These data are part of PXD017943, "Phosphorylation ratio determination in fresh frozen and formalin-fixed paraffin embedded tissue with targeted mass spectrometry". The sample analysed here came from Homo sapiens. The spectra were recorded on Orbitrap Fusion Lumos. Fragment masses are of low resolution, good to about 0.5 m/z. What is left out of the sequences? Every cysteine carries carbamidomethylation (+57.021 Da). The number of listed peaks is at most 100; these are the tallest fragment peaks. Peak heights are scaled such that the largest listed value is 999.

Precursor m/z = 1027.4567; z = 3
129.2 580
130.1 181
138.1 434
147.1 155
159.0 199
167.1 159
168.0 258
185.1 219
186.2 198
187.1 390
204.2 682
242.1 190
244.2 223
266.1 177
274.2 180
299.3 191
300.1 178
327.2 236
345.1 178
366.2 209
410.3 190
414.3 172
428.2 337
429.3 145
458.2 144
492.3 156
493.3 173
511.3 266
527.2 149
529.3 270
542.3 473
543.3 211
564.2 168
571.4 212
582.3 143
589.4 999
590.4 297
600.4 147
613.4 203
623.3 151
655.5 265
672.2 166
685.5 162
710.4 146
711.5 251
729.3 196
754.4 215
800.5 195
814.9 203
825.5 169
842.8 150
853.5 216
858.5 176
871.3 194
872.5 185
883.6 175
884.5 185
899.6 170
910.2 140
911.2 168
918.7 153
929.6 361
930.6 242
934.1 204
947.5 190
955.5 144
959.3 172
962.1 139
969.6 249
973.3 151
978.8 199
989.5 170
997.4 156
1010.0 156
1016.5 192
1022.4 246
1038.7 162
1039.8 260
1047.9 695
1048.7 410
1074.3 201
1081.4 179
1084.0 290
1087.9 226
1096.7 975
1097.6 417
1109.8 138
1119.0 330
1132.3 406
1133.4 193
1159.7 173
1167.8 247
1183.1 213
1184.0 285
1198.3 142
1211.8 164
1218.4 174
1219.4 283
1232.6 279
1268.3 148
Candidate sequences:
* GEGTTTAEAAPATGSKPDEPGKAGET(ph)PSEEK [98%]
Mods: phosphorylation on T26
Cleavages seen: 11 of 30
Source protein: Neuromodulin (GAP43, P17677)
Residues: 82-112
Taxon: Homo sapiens
Order taken from the database: G1-E2, T5-E8, A12-T13, G14-T26, S28-E30
Ions assigned:
y1-H2O: 129.2
y1: 147.1
a2: 159.0
b2: 187.1
b3: 244.2
b4-H2O: 327.2
b4: 345.1
b5-H2O: 428.2
y4: 492.3
y5: 589.4
y5 M+1: 590.4
b8-H2O: 729.3
y8-H3PO4: 858.5
b10-H2O: 871.3
y18++: 962.1
y20++: 1047.9
y21++: 1096.7
y22++: 1132.3
y23++: 1167.8